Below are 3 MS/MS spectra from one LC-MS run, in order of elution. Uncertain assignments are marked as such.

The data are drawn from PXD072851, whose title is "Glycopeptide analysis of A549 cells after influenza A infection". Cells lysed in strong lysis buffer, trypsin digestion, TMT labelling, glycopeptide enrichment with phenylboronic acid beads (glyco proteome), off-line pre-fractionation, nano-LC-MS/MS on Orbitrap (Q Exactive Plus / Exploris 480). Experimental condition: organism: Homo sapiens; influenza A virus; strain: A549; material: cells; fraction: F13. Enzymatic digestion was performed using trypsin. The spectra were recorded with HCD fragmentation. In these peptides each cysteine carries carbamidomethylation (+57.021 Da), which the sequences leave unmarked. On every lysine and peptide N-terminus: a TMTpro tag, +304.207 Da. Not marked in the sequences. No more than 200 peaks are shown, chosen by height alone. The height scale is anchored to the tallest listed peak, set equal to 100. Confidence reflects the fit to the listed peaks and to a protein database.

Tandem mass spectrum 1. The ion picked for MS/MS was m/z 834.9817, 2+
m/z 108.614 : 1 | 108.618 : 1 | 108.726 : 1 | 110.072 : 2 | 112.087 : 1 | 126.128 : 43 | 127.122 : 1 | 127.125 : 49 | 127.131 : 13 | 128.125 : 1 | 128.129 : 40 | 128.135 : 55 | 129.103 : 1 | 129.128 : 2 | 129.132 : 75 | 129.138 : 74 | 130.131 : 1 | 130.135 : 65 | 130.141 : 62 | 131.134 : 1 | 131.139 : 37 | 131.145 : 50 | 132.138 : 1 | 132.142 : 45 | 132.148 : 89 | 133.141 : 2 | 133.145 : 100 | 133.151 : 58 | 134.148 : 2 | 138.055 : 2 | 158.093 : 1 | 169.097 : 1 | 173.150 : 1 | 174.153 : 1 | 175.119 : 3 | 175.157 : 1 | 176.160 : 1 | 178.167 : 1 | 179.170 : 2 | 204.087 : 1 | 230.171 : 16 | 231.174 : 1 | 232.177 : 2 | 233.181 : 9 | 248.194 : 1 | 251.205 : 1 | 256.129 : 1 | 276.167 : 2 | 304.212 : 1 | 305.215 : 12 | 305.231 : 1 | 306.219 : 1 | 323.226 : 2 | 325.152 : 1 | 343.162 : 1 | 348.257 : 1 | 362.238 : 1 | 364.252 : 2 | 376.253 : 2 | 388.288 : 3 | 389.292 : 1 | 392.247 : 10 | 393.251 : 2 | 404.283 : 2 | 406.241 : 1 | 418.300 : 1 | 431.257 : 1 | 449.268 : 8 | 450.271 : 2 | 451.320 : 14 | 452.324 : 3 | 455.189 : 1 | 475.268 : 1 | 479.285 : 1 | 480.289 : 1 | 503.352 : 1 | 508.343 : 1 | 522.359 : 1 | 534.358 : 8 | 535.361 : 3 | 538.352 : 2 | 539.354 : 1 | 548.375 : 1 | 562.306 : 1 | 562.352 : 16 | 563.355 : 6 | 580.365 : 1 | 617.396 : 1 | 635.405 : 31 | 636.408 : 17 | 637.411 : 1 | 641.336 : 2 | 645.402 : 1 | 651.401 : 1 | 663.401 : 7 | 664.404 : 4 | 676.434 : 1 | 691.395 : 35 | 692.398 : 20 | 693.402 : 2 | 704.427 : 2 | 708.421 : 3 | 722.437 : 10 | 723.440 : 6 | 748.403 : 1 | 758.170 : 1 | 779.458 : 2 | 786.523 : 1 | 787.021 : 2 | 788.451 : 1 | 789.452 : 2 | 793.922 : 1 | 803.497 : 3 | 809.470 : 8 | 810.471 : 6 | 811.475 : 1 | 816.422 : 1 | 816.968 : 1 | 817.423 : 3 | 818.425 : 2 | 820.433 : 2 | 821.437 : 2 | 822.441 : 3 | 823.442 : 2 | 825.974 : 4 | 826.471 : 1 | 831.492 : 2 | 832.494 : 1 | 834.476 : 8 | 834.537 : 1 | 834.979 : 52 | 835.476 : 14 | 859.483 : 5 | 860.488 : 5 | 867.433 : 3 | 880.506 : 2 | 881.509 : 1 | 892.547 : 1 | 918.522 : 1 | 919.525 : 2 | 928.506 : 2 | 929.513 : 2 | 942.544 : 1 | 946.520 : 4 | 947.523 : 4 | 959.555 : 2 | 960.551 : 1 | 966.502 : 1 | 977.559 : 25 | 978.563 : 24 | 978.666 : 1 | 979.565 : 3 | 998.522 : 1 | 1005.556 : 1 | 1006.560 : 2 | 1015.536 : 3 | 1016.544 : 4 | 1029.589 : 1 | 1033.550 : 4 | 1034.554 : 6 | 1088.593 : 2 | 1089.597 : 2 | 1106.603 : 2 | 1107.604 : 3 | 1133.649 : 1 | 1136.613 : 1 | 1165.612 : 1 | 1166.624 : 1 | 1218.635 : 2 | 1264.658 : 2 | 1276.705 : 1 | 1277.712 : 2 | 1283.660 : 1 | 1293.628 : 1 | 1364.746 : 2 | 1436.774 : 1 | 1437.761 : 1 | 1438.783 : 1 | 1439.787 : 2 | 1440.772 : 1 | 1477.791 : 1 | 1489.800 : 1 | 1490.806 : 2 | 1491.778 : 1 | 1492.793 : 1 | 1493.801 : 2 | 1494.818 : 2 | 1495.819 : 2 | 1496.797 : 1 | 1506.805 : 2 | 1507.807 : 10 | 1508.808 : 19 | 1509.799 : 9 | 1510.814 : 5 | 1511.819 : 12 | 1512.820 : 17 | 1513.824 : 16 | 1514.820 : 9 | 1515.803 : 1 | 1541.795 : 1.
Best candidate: SGLEPASSPSK as its M+1 isotope
Match probability: 99%
Calculated monoisotopic mass: 1666.9387 Da
Bond coverage: 10 of 10
Protein: Nuclear receptor corepressor 2 (NCOR2, Q9Y618)
Position in protein: 1964-1974
Protein's organism: Homo sapiens
Annotation: 126.128 tag reporter, 127.122 tag reporter, 127.125 tag reporter, 127.131 tag reporter, 128.125 tag reporter, 128.129 tag reporter, 128.135 tag reporter, 129.128 tag reporter, 129.132 tag reporter, 129.138 tag reporter, 130.131 tag reporter, 130.135 tag reporter, 130.141 tag reporter, 131.134 tag reporter, 131.139 tag reporter, 131.145 tag reporter, 132.138 tag reporter, 132.142 tag reporter, 132.148 tag reporter, 133.141 tag reporter, 133.145 tag reporter, 133.151 tag reporter, 134.148 tag reporter, 169.097 int PA, 256.129 int PAS, 305.215 whole tag, 306.219 whole tag 13C, 343.162 int PASS, 364.252 a1, 392.247 b1, 393.251 b1 13C, 431.257 b2-H2O, 449.268 b2, 450.271 b2 13C, 451.320 y1, 452.324 y1 13C, 534.358 a3, 535.361 a3 13C, 538.352 y2, 539.354 y2 13C, 562.352 b3, 563.355 b3 13C, 617.396 y3-H2O, 635.405 y3, 636.408 y3 13C, 637.411 y3 13C2, 663.401 a4, 664.404 a4 13C, 691.395 b4, 692.398 b4 13C, 693.402 b4 13C2, 704.427 y4-H2O, 722.437 y4, 723.440 y4 13C, 788.451 b5, 789.452 b5 13C, 809.470 y5, 810.471 y5 13C, 811.475 y5 13C2, 831.492 a6, 832.494 a6 13C, 834.476 prec^2+, 834.979 prec^2+ 13C, 835.476 prec^2+ 13C2, 859.483 b6, 860.488 b6 13C, 880.506 y6, 881.509 y6 13C, 918.522 a7, 919.525 a7 13C, 928.506 b7-H2O, 929.513 b7-H2O 13C, 946.520 b7, 947.523 b7 13C, 959.555 y7-H2O, 960.551 y7-H2O 13C, 977.559 y7, 978.563 y7 13C, 979.565 y7 13C2, 1005.556 a8, 1006.560 a8 13C, 1015.536 b8-H2O, 1016.544 b8-H2O 13C, 1033.550 b8, 1034.554 b8 13C, 1088.593 y8-H2O, 1089.597 y8-H2O 13C, 1106.603 y8, 1107.604 y8 13C, 1276.705 y10, 1277.712 y10 13C

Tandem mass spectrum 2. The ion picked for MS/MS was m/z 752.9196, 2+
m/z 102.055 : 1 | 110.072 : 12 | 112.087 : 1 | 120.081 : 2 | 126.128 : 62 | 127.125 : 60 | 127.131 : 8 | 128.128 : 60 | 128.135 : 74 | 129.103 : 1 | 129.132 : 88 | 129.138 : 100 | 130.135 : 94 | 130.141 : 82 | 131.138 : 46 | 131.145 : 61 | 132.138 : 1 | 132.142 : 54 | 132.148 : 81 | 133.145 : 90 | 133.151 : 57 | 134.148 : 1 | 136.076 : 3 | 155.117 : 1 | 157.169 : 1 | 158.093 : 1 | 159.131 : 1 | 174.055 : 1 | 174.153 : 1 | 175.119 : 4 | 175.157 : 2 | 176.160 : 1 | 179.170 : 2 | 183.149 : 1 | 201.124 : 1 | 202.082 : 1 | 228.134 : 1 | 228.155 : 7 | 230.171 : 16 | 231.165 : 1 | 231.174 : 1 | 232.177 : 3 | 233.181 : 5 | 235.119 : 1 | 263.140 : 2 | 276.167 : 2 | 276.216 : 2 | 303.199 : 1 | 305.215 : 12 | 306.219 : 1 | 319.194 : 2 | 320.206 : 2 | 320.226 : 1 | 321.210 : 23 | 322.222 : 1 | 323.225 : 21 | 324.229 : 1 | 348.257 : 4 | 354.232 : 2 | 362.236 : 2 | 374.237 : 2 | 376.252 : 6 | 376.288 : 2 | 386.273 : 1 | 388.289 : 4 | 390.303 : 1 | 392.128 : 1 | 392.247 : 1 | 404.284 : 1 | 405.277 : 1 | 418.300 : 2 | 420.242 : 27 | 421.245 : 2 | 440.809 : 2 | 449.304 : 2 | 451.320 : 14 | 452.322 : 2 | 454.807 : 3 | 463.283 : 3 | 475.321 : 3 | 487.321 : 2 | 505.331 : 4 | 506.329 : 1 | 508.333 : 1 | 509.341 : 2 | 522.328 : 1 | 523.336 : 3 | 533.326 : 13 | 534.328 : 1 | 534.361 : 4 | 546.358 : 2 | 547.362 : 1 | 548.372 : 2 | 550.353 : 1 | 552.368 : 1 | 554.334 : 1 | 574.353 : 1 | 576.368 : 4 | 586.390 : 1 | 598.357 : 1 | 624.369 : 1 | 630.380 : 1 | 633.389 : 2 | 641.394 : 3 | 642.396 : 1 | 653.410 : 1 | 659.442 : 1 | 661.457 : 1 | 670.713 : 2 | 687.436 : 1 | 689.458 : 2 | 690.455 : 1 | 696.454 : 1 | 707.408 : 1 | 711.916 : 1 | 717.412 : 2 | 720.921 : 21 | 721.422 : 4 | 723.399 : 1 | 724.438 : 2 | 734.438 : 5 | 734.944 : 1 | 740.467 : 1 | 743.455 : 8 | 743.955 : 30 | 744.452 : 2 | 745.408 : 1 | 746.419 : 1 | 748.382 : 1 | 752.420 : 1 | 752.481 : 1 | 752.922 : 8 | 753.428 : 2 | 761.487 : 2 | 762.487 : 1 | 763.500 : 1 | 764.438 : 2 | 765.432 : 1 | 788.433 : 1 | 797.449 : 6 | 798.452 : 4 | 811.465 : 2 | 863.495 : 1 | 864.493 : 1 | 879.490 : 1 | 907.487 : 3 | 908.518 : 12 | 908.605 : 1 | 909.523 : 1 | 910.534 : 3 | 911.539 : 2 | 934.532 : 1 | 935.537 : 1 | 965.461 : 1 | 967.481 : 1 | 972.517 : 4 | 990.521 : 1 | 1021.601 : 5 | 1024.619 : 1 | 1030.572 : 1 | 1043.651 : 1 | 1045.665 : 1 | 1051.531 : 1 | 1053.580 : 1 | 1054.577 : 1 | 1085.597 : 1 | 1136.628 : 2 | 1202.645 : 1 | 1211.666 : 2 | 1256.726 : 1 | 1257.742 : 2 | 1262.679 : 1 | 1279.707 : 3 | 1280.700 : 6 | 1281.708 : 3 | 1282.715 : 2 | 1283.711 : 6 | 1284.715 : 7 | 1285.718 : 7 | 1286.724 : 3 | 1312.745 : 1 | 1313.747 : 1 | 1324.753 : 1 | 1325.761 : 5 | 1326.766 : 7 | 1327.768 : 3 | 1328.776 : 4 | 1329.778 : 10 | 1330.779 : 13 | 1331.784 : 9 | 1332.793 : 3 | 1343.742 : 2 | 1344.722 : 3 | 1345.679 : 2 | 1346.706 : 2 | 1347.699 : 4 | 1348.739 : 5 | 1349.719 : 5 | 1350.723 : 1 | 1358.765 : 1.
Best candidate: DLPSW[Trp->Kynurenin]M[Oxidation]K
Match probability: 40%
Annotation: 126.128 tag reporter, 127.125 tag reporter, 127.131 tag reporter, 128.128 tag reporter, 128.135 tag reporter, 129.132 tag reporter, 129.138 tag reporter, 130.135 tag reporter, 130.141 tag reporter, 131.138 tag reporter, 131.145 tag reporter, 132.138 tag reporter, 132.142 tag reporter, 132.148 tag reporter, 133.145 tag reporter, 133.151 tag reporter, 134.148 tag reporter, 305.215 whole tag, 306.219 whole tag 13C, 392.247 a1, 420.242 b1, 421.245 b1 13C, 451.320 y1, 452.322 y1 13C, 505.331 a2, 506.329 a2 13C, 533.326 b2, 534.328 b2 13C, 534.361 y2-CH4SO, 598.357 y2, 630.380 b3, 717.412 b4, 720.921 prec-CH4SO^2+, 721.422 prec-CH4SO^2+ 13C, 752.922 prec^2+, 753.428 prec^2+ 13C, 788.433 y3, 811.465 y4-CH4SO, 879.490 a5, 907.487 b5, 908.518 y5-CH4SO, 909.523 y5-CH4SO 13C, 972.517 y5, 990.521 b6-CH4SO, 1021.601 y6-CH4SO, 1085.597 y6

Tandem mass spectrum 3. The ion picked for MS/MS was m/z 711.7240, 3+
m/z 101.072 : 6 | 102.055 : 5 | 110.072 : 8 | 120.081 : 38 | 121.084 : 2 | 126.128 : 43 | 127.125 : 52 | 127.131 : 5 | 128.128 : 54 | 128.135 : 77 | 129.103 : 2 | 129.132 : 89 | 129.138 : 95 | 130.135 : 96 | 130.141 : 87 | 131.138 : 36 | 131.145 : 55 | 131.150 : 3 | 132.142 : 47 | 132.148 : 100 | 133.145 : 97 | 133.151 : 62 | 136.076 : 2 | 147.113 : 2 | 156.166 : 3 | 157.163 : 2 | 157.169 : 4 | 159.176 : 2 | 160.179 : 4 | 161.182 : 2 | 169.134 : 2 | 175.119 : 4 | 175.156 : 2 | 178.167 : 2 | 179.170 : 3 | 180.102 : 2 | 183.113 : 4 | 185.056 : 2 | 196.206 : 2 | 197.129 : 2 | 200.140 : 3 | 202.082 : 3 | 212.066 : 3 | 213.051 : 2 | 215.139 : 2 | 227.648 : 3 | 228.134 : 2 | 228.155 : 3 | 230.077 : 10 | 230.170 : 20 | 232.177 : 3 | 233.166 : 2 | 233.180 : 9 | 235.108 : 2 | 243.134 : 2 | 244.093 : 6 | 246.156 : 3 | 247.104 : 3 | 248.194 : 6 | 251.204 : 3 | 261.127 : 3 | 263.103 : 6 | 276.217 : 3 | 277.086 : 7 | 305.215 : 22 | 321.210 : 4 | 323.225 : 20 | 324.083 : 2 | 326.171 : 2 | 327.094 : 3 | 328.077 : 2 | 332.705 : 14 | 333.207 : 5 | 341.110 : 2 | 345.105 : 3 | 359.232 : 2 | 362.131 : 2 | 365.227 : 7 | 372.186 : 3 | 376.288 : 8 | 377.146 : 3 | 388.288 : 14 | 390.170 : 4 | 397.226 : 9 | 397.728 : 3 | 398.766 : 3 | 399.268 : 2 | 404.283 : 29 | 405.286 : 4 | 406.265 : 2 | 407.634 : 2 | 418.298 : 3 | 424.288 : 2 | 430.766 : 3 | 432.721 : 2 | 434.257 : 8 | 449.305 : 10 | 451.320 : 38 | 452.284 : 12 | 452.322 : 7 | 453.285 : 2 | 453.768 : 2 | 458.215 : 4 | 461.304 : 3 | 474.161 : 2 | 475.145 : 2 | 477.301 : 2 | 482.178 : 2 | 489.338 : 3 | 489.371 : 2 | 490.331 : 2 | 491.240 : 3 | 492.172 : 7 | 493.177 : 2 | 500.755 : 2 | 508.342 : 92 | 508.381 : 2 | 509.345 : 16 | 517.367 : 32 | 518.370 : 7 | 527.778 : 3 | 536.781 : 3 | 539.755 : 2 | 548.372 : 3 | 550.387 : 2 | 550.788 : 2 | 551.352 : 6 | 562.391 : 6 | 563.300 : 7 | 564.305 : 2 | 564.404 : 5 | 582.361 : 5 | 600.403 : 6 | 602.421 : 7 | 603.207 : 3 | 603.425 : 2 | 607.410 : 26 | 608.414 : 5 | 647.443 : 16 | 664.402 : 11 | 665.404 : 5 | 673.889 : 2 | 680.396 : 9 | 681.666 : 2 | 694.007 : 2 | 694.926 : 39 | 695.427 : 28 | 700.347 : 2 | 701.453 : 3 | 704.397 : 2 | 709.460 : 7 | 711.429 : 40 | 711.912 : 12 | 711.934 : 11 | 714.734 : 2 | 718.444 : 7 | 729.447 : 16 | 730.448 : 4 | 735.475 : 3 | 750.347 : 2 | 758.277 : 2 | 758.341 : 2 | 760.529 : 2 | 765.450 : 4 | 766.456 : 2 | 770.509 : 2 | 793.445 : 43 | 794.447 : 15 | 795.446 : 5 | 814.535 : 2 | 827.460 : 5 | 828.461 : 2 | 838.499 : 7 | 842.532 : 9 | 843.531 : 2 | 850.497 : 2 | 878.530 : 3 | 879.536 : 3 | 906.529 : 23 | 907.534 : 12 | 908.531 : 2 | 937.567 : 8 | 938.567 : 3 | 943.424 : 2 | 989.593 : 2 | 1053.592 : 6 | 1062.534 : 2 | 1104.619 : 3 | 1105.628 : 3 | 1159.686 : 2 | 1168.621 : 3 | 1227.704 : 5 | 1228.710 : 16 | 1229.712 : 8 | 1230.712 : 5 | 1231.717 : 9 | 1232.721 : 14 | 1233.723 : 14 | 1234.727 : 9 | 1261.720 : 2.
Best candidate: VIM[Oxidation]ELFDNDQVGK as its M+1 isotope
Match probability: 95%
Calculated monoisotopic mass: 2131.1480 Da
Bond coverage: 12 of 12
Protein: Myoferlin (MYOF, Q9NZM1)
Position in protein: 1211-1223
Protein's organism: Homo sapiens
Annotation: 101.072 immonium Q, 102.055 immonium E, 120.081 immonium F, 121.084 immonium F 13C, 126.128 tag reporter, 127.125 tag reporter, 127.131 tag reporter, 128.128 tag reporter, 128.135 tag reporter, 129.132 tag reporter, 129.138 tag reporter, 130.135 tag reporter, 130.141 tag reporter, 131.138 tag reporter, 131.145 tag reporter, 131.150 tag reporter, 132.142 tag reporter, 132.148 tag reporter, 133.145 tag reporter, 133.151 tag reporter, 305.215 whole tag, 345.105 int DND, 376.288 a1, 377.146 int FDN, 390.170 int IM[Oxidation]E, 404.283 b1, 405.286 b1 13C, 451.320 y1, 452.322 y1 13C, 489.371 a2, 490.331 y2-H2O, 492.172 int FDND, 493.177 int FDND 13C, 508.342 y2, 509.345 y2 13C, 517.367 b2, 518.370 b2 13C, 600.403 b3-CH4SO, 607.410 y3, 608.414 y3 13C, 664.402 b3, 665.404 b3 13C, 718.444 y4-NH3, 729.447 b4-CH4SO, 730.448 b4-CH4SO 13C, 735.475 y4, 765.450 a4, 766.456 a4 13C, 793.445 b4, 794.447 b4 13C, 795.446 b4 13C2, 842.532 b5-CH4SO, 843.531 b5-CH4SO 13C, 850.497 y5, 878.530 a5, 879.536 a5 13C, 906.529 b5, 907.534 b5 13C, 908.531 b5 13C2, 989.593 b6-CH4SO, 1053.592 b6, 1062.534 y7-NH3, 1168.621 b7